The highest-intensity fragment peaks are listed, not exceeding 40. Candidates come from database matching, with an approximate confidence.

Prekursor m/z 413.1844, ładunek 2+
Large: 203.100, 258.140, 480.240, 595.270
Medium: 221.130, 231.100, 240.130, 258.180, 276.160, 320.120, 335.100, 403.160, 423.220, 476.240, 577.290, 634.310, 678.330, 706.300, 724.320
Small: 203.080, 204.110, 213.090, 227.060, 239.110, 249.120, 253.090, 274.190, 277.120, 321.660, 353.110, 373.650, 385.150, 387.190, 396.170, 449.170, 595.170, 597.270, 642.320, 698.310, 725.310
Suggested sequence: TEDGFEK
Confidence: 98%
Modified residues: none
Elemental formula: C35H52N8O15
Error: -1.2 ppm
Explained intensity: 62%
Bond coverage: 5 of 6
Neutral mass: 824.354 Da
Termini: one end was not made by the enzyme
Residues whose order the peaks leave open: E6-K7
Ion assignments:
mz,ion
276.16,y2
423.22,y3
480.24,y4
595.27,y5
724.32,y6
231.10,b2
258.14,y2-H2O
706.30,y6-H2O
213.09,b2-H2O
203.10,a2
277.12,int. FE
449.17,int. EDGF

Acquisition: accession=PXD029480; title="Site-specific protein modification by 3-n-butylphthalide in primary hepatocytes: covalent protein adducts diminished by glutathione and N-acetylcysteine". This sample is of Rattus norvegicus origin. The study compares the hepatotoxicity of 3-n-butylphthalide and its major metabolites in primary human and rat hepatocytes, and maps covalent protein adducts formed by the reactive metabolite 3-OH-NBP. It also tests whether glutathione or N-acetylcysteine reduces these adducts. The single deposited run appears to be a control sample from rat hepatocytes. enzyme=trypsin. Instrument: Q Exactive HF-X.